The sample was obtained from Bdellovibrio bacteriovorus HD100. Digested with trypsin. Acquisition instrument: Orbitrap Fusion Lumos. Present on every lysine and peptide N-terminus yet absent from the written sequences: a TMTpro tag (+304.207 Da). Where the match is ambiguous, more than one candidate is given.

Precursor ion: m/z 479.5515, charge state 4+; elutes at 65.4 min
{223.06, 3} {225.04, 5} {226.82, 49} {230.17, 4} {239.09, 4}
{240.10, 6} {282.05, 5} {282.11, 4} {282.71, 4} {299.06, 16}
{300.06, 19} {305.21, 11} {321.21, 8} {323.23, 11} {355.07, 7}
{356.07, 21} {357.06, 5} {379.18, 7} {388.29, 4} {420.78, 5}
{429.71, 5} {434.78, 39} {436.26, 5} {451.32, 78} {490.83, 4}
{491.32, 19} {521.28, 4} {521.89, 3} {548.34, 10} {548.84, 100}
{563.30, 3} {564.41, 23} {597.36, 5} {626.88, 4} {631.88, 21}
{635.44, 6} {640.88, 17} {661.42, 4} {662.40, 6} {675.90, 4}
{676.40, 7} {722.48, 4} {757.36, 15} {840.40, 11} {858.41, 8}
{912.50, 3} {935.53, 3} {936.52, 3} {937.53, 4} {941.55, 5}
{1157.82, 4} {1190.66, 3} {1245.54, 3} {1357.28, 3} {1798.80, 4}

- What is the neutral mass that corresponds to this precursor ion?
  The m/z less the proton mass (1.00728), all multiplied by 4, is 1914.177 Da.

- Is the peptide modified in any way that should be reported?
  Negative.

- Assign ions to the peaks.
  451.32 y1, 564.41 y2, 282.71 y2^2, 635.44 y3, 722.48 y4, 436.26 b1, 434.78 b2^2, 491.32 b3^2, 548.84 b4^2, 597.36 b5^2, 640.88 b6^2, 676.40 b7^2, 631.88 b6-H2O^2, 661.42 internal KID, 305.21 whole tag

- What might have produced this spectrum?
  MKIDPSAIK (prob. 0.99)

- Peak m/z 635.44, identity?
  m/z 635.44 is assigned as y3, that is, the last 3 residues (AIK), charge 1+.